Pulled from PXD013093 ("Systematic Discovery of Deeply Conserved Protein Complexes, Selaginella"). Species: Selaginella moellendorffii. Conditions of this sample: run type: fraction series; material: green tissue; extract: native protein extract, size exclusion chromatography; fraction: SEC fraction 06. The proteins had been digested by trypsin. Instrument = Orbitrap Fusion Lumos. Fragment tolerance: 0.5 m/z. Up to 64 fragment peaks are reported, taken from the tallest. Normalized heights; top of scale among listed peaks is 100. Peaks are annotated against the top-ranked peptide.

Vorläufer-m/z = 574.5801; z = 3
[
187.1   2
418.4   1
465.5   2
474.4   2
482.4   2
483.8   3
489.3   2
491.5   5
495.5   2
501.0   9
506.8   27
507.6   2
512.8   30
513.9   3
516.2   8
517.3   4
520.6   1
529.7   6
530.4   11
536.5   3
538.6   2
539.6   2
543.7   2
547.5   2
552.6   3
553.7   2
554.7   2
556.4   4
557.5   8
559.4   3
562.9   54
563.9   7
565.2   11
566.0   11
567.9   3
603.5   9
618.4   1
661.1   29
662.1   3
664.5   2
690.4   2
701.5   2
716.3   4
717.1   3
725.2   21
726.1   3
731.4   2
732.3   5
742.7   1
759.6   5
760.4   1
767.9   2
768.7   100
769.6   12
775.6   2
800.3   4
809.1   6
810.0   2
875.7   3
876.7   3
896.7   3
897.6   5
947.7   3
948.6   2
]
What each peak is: 800.3 = y8, 529.7 = y10^2 +EE, 603.5 = y11^2 +F, 661.1 = y12^2 +D, 725.2 = y13^2 +Q, 768.7 = y14^2 +S, 512.8 = y14^3
Possible sequences:
* DASQDFEEVGHSDSAK | near certain
PTMs: none; Theoretical neutral mass: 1720.7176 Da; Precursor mass error: +0.5 ppm; Intensity explained: 42%; Precursor neutral mass: 1720.718 Da; Residues whose order the peaks leave open: D1-A2, V9-K16